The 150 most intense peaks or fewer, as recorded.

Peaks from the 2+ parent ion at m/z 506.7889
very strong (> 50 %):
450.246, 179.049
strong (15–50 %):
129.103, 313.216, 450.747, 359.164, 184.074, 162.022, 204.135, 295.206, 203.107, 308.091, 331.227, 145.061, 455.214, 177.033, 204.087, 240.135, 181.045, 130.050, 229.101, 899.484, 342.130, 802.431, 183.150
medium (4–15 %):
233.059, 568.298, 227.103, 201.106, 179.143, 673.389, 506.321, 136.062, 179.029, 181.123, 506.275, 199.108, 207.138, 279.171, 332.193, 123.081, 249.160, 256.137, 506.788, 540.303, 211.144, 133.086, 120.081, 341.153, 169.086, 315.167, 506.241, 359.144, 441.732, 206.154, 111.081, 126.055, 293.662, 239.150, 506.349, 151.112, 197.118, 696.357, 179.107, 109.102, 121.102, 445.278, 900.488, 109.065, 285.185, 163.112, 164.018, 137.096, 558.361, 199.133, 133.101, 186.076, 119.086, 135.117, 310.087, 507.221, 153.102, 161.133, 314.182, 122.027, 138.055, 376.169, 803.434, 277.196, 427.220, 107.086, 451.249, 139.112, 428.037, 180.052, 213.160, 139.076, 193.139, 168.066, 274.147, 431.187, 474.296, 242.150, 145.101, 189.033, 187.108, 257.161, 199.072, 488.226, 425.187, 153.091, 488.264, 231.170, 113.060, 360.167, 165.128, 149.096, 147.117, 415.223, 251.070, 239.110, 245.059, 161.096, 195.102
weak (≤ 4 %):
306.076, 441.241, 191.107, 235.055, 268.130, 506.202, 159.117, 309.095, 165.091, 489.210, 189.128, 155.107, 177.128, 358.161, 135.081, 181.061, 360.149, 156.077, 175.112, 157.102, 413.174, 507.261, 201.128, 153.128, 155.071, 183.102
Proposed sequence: LPEDLIQKG - 99%
Modifications: none; Elemental formula: C45H77N11O15; Theoretical neutral mass: 1011.5601 Da; Precursor error: +3.1 ppm; Matched intensity: 26%; Bonds covered: 7 of 8; Stretches of unproven order: K8-G9
Fragment matches: 183.150: a_2; 187.108: y_2-NH3; 204.135: y_2; 211.144: b_2; 314.182: y_3-H2O; 315.167: y_3-NH3; 332.193: y_3; 342.130: internal PED; 358.161: internal EDL; 427.220: a_4; 441.241: y_8-H2O++; 441.732: y_8-NH3++; 445.278: y_4; 450.246: y_8++; 450.747: y_8++ M+1; 451.249: y_8++ M+2; 455.214: b_4; 506.788: precursor++; 540.303: a_5; 558.361: y_5; 568.298: b_5; 673.389: y_6; 696.357: internal PEDLIQ; 802.431: y_7; 803.434: y_7 M+1; 899.484: y_8; 900.488: y_8 M+1

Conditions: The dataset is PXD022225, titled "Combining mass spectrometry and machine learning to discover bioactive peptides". The sample originates from Mus musculus. Recorded for this sample: material: liver; strain: C57BL/KS; genotype: Lepr db/+; health: lean control; time: age 15 weeks. These are peptides measured without any protease digest. Precursor fragmentation: HCD.